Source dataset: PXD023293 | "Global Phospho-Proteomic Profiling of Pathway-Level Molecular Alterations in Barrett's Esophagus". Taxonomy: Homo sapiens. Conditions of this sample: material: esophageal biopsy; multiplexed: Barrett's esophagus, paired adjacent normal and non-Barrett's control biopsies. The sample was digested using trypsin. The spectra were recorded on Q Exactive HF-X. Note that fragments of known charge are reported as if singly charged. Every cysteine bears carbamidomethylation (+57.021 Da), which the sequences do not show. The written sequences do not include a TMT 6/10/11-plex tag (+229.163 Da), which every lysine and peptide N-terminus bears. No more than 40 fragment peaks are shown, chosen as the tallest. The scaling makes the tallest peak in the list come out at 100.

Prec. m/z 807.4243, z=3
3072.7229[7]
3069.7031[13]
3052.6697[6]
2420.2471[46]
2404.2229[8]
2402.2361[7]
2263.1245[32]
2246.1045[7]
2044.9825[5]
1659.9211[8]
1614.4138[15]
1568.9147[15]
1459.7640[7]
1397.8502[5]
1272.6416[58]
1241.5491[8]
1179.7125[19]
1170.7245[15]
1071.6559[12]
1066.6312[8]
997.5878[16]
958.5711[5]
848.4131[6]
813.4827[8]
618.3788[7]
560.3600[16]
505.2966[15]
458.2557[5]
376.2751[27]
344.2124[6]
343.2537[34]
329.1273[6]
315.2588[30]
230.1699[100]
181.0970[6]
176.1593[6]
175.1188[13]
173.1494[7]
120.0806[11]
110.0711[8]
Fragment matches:
120.0806  F immonium
230.1699  tag ion
344.2124  b1
376.2751  y1
458.2557  b2
848.4131  b6
1066.6312  y5
1179.7125  y6
1241.5491  b9
2044.9825  b14
2420.2471  precursor
Possible peptides: {"NNMTASMFDLSMKDK": "90%"}
Modified residues: only the fixed ones
Chemical formula: C95[13C]12H177N22[15N]3O31S3
Calculated monoisotopic mass: 2419.2518 Da
Matched intensity: 38%
Cleavages seen: 6 of 14
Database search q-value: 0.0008
Measured neutral mass: 2419.251 Da